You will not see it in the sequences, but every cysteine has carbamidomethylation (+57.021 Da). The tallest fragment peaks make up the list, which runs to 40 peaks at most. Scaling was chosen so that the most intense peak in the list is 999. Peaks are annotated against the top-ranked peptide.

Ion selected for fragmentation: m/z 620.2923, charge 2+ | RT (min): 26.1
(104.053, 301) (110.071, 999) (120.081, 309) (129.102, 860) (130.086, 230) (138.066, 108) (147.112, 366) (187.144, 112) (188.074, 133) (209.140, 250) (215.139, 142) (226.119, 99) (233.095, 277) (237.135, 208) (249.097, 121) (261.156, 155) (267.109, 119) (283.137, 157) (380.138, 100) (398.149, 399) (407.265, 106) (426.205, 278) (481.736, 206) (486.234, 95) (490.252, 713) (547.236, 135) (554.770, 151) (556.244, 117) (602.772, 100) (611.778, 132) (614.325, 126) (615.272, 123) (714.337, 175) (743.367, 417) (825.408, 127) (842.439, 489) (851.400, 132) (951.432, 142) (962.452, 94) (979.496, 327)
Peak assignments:
mz,ion
147.112,y1+ +K
261.156,y2+ +N
743.367,y6+
842.439,y7+ +V
979.496,y8+ +H
490.252,y8++
554.770,y9++ +E
398.149,b3+ +MEH
547.236,b9++
129.102,y1-H2O+
130.086,y1-NH3+
825.408,y7-NH3+
481.736,y8-NH3++
380.138,b3-H2O+
233.095,a2+
611.778,parent-NH3++
209.140,int. HV-CO
237.135,int. HV
249.097,int. EH-H2O
267.109,int. EH
104.053,immonium M
110.071,immonium H
120.081,immonium F
Top hit: MEHVEAFINK and a sodium ion in place of a proton (+21.982 Da), position not fixed by the fragments
Confidence: fairly high, 90%
Protein match: Alpha-1-antitrypsin homolog (LOC106608112, A0A1S3SAE4); Residues: 292-301; Taxon: Salmo salar; Precursor neutral mass: 1238.570 Da

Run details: The sample is from Salmo salar. Conditions of this sample: material: blood serum. Protease: trypsin. Spectra were recorded on Q Exactive using HCD fragmentation.